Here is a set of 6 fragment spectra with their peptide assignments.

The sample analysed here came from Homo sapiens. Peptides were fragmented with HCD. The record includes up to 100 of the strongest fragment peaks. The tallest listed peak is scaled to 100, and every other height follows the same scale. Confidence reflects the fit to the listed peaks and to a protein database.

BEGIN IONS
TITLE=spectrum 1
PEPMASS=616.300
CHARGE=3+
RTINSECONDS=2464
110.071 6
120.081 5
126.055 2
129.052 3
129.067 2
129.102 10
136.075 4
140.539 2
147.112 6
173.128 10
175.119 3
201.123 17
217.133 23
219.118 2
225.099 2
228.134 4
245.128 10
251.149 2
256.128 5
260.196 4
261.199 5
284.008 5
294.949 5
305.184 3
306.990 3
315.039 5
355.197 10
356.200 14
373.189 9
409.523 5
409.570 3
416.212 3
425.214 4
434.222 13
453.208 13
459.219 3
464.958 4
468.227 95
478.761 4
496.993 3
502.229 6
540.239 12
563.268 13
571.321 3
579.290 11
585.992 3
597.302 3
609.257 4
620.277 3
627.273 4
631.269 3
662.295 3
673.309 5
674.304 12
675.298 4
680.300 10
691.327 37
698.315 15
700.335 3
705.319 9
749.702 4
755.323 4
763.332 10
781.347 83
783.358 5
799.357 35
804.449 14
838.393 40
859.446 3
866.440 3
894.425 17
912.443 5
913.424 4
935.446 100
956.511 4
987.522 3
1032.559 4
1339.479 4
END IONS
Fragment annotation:
| m/z | ion |
|---|---|
| 110.071 | imm H |
| 120.081 | imm F |
| 129.102 | y1-H2O |
| 147.112 | y1 |
| 217.133 | internal PF-CO |
| 225.099 | internal HS |
| 245.128 | internal PF |
| 251.149 | internal LH |
| 305.184 | y3 |
| 373.189 | internal PFQ |
| 416.212 | y4-H2O |
| 425.214 | a4 |
| 434.222 | y4 |
| 453.208 | b4 |
| 459.219 | y8-H2O²⁺ |
| 468.227 | y8²⁺ |
| 502.229 | internal PFQE |
| 540.239 | b5 |
| 563.268 | y5 |
| 609.257 | b6-H2O |
| 627.273 | b6 |
| 631.269 | internal PFQEE |
| 673.309 | y6-H2O |
| 674.304 | y6-NH3 |
| 680.300 | b7-H2O |
| 691.327 | y6 |
| 698.315 | b7 |
| 781.347 | b8-H2O |
| 799.357 | b8 |
| 838.393 | y7 |
| 894.425 | b9-H2O |
| 912.443 | b9 |
| 935.446 | y8 |
Candidate: SDLHSSATIPFQEEGTK
Reliability: 98%
Modifications: none
Formula: C79H123N21O30
Cleavages seen: 12 of 16

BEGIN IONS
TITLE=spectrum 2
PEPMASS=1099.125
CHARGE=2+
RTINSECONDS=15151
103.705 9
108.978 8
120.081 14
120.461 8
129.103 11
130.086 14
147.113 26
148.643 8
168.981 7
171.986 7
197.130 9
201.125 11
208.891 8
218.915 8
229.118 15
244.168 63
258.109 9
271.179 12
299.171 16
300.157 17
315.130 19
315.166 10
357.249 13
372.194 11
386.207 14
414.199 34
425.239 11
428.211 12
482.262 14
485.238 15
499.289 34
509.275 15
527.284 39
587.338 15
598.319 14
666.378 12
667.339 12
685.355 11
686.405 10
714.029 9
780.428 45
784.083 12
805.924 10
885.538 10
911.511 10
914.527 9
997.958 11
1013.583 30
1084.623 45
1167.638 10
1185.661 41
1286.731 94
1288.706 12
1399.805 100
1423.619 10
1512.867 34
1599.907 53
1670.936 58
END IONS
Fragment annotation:
| m/z | ion |
|---|---|
| 129.103 | y1-H2O |
| 130.086 | y1-NH3 |
| 147.113 | y1 |
| 201.125 | a2 |
| 229.118 | b2 |
| 244.168 | y2 |
| 258.109 | internal DAA |
| 299.171 | internal AAGV |
| 300.157 | b3 |
| 315.130 | internal DAAG |
| 315.166 | internal GVAS |
| 357.249 | y3 |
| 428.211 | b5 |
| 499.289 | a6 |
| 509.275 | b6-H2O |
| 527.284 | b6 |
| 587.338 | y5 |
| 598.319 | b7 |
| 667.339 | b8-H2O |
| 685.355 | b8 |
| 686.405 | y6 |
| 780.428 | b9-H2O |
| 911.511 | b10 |
| 1013.583 | y9 |
| 1084.623 | y10 |
| 1185.661 | y11 |
| 1286.731 | y12 |
| 1399.805 | y13 |
| 1512.867 | y14 |
| 1599.907 | y15 |
| 1670.936 | y16 |
Candidate: LDAAGVASLLTTAEVVVTEIPK
Reliability: 99%
Modifications: none
Formula: C98H169N23O33
Cleavages seen: 16 of 21

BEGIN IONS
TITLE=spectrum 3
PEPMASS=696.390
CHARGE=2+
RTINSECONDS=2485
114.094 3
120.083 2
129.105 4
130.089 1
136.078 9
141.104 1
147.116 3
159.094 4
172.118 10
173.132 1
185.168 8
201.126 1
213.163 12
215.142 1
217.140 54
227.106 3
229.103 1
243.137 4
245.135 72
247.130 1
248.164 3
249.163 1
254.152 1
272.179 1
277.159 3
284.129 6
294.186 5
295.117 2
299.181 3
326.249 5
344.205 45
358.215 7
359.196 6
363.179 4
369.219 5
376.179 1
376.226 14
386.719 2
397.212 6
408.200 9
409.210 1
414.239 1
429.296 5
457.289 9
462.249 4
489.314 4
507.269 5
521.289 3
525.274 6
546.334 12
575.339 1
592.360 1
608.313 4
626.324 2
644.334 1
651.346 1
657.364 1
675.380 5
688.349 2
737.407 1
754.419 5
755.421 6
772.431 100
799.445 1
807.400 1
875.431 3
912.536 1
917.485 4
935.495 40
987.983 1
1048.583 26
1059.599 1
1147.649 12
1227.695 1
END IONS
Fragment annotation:
| m/z | ion |
|---|---|
| 129.105 | y1-H2O |
| 130.089 | y1-NH3 |
| 136.078 | imm Y |
| 147.116 | y1 |
| 185.168 | internal LV-CO |
| 213.163 | internal LV |
| 217.140 | a2 |
| 227.106 | internal PE |
| 245.135 | b2 |
| 248.164 | y2 |
| 249.163 | internal LY-CO |
| 277.159 | internal LY |
| 284.129 | internal PEG |
| 326.249 | internal LVL |
| 344.205 | b3 |
| 358.215 | y3-H2O |
| 359.196 | y3-NH3 |
| 376.226 | y3 |
| 386.719 | y7²⁺ |
| 397.212 | internal PEGI |
| 429.296 | a4 |
| 457.289 | b4 |
| 489.314 | y4 |
| 525.274 | internal PEGIQ |
| 546.334 | y5 |
| 626.324 | internal PEGIQT |
| 657.364 | y6-H2O |
| 675.380 | y6 |
| 754.419 | y7-H2O |
| 772.431 | y7 |
| 917.485 | y8-H2O |
| 935.495 | y8 |
| 1048.583 | y9 |
| 1147.649 | y10 |
Candidate: MLVLYPEGIQTK
Reliability: 99%
Modifications: none
Formula: C64H106N14O18S
Cleavages seen: 10 of 11

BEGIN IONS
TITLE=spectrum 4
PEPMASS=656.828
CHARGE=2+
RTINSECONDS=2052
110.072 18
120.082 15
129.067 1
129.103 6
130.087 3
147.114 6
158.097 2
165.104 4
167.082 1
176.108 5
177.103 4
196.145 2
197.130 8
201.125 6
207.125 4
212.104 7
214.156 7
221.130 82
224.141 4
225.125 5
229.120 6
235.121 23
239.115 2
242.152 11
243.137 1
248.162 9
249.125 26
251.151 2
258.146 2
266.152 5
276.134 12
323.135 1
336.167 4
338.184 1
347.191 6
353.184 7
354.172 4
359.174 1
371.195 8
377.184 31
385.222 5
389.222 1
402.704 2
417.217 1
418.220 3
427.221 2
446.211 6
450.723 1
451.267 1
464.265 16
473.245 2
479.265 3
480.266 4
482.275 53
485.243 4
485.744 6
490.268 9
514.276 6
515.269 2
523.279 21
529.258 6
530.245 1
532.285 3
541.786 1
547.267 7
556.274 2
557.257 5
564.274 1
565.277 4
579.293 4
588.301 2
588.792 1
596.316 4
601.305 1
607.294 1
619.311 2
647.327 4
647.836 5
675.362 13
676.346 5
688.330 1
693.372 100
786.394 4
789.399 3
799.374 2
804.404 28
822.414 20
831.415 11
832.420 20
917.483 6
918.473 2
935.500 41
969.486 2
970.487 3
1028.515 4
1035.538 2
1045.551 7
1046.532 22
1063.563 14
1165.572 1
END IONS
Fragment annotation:
| m/z | ion |
|---|---|
| 110.072 | imm H |
| 120.082 | imm F |
| 129.103 | y1-H2O |
| 130.087 | y1-NH3 |
| 147.114 | y1 |
| 207.125 | internal PH-CO |
| 212.104 | internal PN |
| 214.156 | internal QL-CO |
| 221.130 | a2 |
| 225.125 | internal LE-H2O |
| 235.121 | internal PH |
| 239.115 | internal HT |
| 242.152 | internal QL |
| 243.137 | internal LE |
| 248.162 | y2 |
| 249.125 | b2 |
| 276.134 | internal FQ |
| 336.167 | internal PHT |
| 338.184 | y6-H2O²⁺ |
| 347.191 | y6²⁺ |
| 353.184 | internal QLE-H2O |
| 359.174 | b3-H2O |
| 371.195 | internal QLE |
| 377.184 | b3 |
| 385.222 | y3 |
| 389.222 | internal FQL |
| 402.704 | y7-H2O²⁺ |
| 464.265 | y4-H2O |
| 473.245 | b4-NH3 |
| 482.275 | y4 |
| 490.268 | b4 |
| 523.279 | y9-H2O²⁺ |
| 532.285 | y9²⁺ |
| 547.267 | internal PNPHT |
| 579.293 | y5-NH3 |
| 596.316 | y5 |
| 601.305 | b5-H2O |
| 619.311 | b5 |
| 675.362 | y6-H2O |
| 676.346 | y6-NH3 |
| 693.372 | y6 |
| 804.404 | y7-H2O |
| 822.414 | y7 |
| 917.483 | y8-H2O |
| 918.473 | y8-NH3 |
| 935.500 | y8 |
| 1045.551 | y9-H2O |
| 1046.532 | y9-NH3 |
| 1063.563 | y9 |
| 1165.572 | b10 |
Candidate: TFQLEPNPHTK via the M+1 peak
Reliability: 90%
Modifications: none
Formula: C59H90N16O18
Cleavages seen: 9 of 10

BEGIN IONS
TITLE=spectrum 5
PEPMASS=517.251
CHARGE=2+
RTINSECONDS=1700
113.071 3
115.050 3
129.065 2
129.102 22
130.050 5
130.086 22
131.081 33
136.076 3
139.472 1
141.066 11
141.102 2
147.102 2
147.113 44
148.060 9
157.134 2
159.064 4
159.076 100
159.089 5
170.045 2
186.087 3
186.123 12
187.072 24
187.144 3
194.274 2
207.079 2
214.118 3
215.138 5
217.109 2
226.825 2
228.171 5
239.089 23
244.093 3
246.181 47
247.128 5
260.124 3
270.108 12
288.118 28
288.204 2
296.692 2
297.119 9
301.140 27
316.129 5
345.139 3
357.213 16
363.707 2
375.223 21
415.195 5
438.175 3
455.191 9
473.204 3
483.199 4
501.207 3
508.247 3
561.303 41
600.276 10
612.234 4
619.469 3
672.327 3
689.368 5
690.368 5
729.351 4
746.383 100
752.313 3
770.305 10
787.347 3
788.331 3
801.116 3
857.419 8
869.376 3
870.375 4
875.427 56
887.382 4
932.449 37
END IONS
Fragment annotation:
| m/z | ion |
|---|---|
| 129.102 | y1-H2O |
| 130.086 | y1-NH3 |
| 131.081 | a2 |
| 141.066 | b2-H2O |
| 147.113 | y1 |
| 159.076 | b2 |
| 159.089 | imm W |
| 186.087 | internal GQ |
| 187.072 | internal GE |
| 228.171 | y2-H2O |
| 244.093 | internal GEG |
| 246.181 | y2 |
| 260.124 | a3 |
| 270.108 | b3-H2O |
| 288.118 | b3 |
| 316.129 | internal WE |
| 345.139 | b4 |
| 357.213 | y3-H2O |
| 375.223 | y3 |
| 415.195 | internal WEV |
| 455.191 | b5-H2O |
| 473.204 | b5 |
| 501.207 | internal EGQW |
| 508.247 | p-H2O²⁺ |
| 561.303 | y4 |
| 672.327 | y5-NH3 |
| 689.368 | y5 |
| 729.351 | y6-NH3 |
| 746.383 | y6 |
| 770.305 | b7-H2O |
| 788.331 | b7 |
| 857.419 | y7-H2O |
| 869.376 | b8-H2O |
| 875.427 | y7 |
| 887.382 | b8 |
| 932.449 | y8 |
Candidate: TGEGQWEVK
Reliability: 99%
Modifications: none
Formula: C45H68N12O16
Cleavages seen: 8 of 8

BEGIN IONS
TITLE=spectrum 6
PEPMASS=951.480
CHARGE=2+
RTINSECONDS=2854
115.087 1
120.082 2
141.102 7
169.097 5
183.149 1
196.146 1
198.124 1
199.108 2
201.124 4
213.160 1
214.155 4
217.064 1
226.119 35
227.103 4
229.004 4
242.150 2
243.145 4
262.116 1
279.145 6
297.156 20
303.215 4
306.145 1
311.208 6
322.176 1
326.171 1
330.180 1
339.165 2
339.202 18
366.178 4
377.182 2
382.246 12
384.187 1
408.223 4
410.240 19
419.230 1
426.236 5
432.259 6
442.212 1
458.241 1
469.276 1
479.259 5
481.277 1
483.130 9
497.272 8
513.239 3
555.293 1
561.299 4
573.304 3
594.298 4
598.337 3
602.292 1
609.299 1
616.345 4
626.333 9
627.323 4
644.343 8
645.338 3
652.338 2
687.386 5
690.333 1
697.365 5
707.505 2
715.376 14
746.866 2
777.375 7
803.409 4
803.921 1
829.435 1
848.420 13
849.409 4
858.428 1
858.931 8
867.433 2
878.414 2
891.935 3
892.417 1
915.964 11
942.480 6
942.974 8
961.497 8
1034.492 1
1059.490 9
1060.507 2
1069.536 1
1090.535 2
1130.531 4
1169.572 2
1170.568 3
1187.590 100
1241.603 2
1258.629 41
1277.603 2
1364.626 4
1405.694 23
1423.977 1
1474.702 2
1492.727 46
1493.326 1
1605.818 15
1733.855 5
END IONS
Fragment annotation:
| m/z | ion |
|---|---|
| 120.082 | imm F |
| 141.102 | a2 |
| 169.097 | b2 |
| 198.124 | internal PQ-CO |
| 199.108 | internal PE-CO |
| 201.124 | internal IS |
| 214.155 | internal QI-CO |
| 226.119 | internal PQ |
| 227.103 | internal PE |
| 242.150 | internal QI |
| 279.145 | b3-H2O |
| 297.156 | b3 |
| 303.215 | y2 |
| 306.145 | internal SFA |
| 339.202 | internal PQI |
| 382.246 | a4 |
| 410.240 | b4 |
| 419.230 | internal ISFA |
| 426.236 | internal PQIS |
| 432.259 | y3 |
| 469.276 | a5 |
| 479.259 | b5-H2O |
| 497.272 | b5 |
| 561.299 | y4 |
| 573.304 | internal PQISF |
| 594.298 | y10²⁺ |
| 616.345 | a6 |
| 626.333 | b6-H2O |
| 644.343 | b6 |
| 687.386 | a7 |
| 697.365 | b7-H2O |
| 715.376 | b7 |
| 746.866 | y13²⁺ |
| 777.375 | y6 |
| 803.409 | y14²⁺ |
| 848.420 | y7 |
| 858.428 | y15-H2O²⁺ |
| 858.931 | y15-NH3²⁺ |
| 867.433 | y15²⁺ |
| 915.964 | y16²⁺ |
| 942.480 | p-H2O²⁺ |
| 942.974 | p-NH3²⁺ |
| 961.497 | y8 |
| 1090.535 | y9 |
| 1169.572 | y10-H2O |
| 1170.568 | y10-NH3 |
| 1187.590 | y10 |
| 1241.603 | y11-NH3 |
| 1258.629 | y11 |
| 1405.694 | y12 |
| 1474.702 | y13-H2O |
| 1492.727 | y13 |
| 1605.818 | y14 |
| 1733.855 | y15 |
Candidate: APQISFAPEIASEEERK
Reliability: 99%
Modifications: none
Formula: C83H132N22O29
Cleavages seen: 14 of 16